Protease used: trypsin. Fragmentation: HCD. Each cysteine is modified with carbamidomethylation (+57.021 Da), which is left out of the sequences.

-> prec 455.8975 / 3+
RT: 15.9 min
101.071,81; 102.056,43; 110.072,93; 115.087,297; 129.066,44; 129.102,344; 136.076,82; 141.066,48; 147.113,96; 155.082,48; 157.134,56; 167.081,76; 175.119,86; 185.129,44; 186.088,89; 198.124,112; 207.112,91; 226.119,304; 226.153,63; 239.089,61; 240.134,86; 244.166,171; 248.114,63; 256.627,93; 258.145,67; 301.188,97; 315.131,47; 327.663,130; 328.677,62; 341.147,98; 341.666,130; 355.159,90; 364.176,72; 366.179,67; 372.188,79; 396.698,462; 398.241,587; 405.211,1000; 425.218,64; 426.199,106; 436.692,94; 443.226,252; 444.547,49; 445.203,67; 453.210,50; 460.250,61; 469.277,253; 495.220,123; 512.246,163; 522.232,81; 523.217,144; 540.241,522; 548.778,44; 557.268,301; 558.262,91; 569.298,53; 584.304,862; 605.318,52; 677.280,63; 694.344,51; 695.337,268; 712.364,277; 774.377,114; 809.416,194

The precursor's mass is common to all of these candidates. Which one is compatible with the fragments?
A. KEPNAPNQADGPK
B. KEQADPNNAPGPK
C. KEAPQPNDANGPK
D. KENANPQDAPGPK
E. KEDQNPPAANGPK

D.

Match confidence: 0.99
Fragment annotation:
y8++ 405.211
y6+ 584.304
y4+ 398.241
b5-NH3+ 540.241
y8-NH3++ 396.698
y1-H2O+ 129.102
int. PQ 226.119
b5+ 557.268
y7+ 712.364
y7-NH3+ 695.337
y5+ 469.277
b4+ 443.226
y8+ 809.416
y2+ 244.166
b6++ 327.663
int. PQ-CO 198.124
b4-NH3+ 426.199
int. PQD 341.147
y3+ 301.188
y1+ 147.113
b3-NH3+ 355.159
int. NA 186.088
b2-H2O+ 240.134
Imm-Q 101.071
b3+ 372.188
b2+ 258.145
b4-H2O+ 425.218
int. PG 155.082
int. ENA 315.131
Imm-E 102.056